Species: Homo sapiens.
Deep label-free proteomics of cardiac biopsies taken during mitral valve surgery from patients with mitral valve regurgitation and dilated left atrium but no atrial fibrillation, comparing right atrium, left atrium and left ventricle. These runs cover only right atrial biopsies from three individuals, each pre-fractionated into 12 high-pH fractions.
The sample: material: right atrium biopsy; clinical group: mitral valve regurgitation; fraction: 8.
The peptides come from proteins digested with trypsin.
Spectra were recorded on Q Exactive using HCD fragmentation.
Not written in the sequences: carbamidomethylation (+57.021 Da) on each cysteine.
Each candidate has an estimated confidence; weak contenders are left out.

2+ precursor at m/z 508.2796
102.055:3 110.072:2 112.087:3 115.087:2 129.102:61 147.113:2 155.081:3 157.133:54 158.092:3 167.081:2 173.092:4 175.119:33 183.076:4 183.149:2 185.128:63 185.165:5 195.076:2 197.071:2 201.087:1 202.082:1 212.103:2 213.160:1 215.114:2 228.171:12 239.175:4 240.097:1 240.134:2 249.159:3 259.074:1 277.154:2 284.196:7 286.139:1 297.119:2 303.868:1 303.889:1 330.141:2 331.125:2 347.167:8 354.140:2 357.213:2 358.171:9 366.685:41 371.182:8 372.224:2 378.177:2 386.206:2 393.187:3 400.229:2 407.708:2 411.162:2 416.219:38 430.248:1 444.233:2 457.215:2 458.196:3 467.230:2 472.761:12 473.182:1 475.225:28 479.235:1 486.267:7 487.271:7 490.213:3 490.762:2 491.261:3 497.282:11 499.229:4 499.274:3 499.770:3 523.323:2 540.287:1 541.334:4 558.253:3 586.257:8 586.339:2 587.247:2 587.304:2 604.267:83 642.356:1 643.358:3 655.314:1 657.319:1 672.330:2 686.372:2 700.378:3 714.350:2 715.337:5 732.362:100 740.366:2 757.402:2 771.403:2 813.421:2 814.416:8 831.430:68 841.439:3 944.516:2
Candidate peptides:
1) ALVKEQGDR | 99%
Formula: C42H74N14O15; Error: -1.1 ppm; Share of listed intensity explained: 75%; Bonds covered: 7 of 8; Protein match: Coronin-1B (CORO1B, Q9BR76); Residues: 465-473; Observed mass: 1014.545 Da
Peak labels: 732.362 [y6]; 604.267 [y5]; 831.430 [y7]; 185.128 [b2]; 157.133 [a2]; 366.685 [y6^2]; 416.219 [y7^2]; 175.119 [y1]; 475.225 [y4]; 228.171 [int VK]; 472.761 [y8^2]; 358.171 [y6-NH3^2]; 347.167 [y3]; 586.257 [y5-H2O]; 284.196 [b3]; 715.337 [y6-NH3]; 185.165 [int LV-CO]; 541.334 [b5]; 499.770 [parent-NH3^2]; 158.092 [y1-NH3]; 499.274 [parent-H2O^2]; 112.087 [immonium R-NH3]; 458.196 [y4-NH3]; 841.439 [b8]; 102.055 [immonium E]; 944.516 [y8]; 813.421 [y7-H2O]; 587.247 [y5-NH3]; 457.215 [y4-H2O]; 523.323 [b5-H2O]; 714.350 [y6-H2O]; 407.708 [y7-NH3^2]; 357.213 [int VKE]; 386.206 [int KEQ]; 330.141 [y3-NH3]; 213.160 [int LV]